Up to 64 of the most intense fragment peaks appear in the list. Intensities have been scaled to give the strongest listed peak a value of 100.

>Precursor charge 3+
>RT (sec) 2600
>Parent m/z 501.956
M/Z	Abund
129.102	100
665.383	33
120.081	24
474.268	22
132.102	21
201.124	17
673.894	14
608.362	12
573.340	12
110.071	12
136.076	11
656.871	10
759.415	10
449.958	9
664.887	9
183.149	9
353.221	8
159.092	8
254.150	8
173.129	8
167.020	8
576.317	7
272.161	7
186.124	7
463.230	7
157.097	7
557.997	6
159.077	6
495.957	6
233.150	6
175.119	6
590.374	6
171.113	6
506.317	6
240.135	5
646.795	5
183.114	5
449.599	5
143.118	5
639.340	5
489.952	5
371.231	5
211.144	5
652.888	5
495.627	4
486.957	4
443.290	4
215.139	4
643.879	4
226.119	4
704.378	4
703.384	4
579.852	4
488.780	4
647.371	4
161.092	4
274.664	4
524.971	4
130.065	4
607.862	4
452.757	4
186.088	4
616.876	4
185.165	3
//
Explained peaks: y1 +L 132.102, y2 +T 233.150, y4 +PL 443.290, b4 463.230, b5 +I 576.317, b6 +Q 704.378, y2-H2O 215.139, p-H2O+++ 495.957, Imm-Y 136.076
Possible sequences:
1. GNKYIQQTKPLTL [90%]
Modified residues: none
Calculated monoisotopic mass: 1502.8457 Da
Matched intensity: 12%
Bond coverage: 6 of 12
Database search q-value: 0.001
Protein's organism: Homo sapiens
Measured neutral mass: 1502.846 Da
Residues whose order the peaks leave open: G1-Y4, Q7-K9, P10-L11

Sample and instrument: Organisms in this study: Escherichia coli and Homo sapiens. Sample conditions: strain: A549; material: cells. Enzyme field: none; sample not digested. Fragment spectra were generated by HCD and measured on Orbitrap Exploris 480.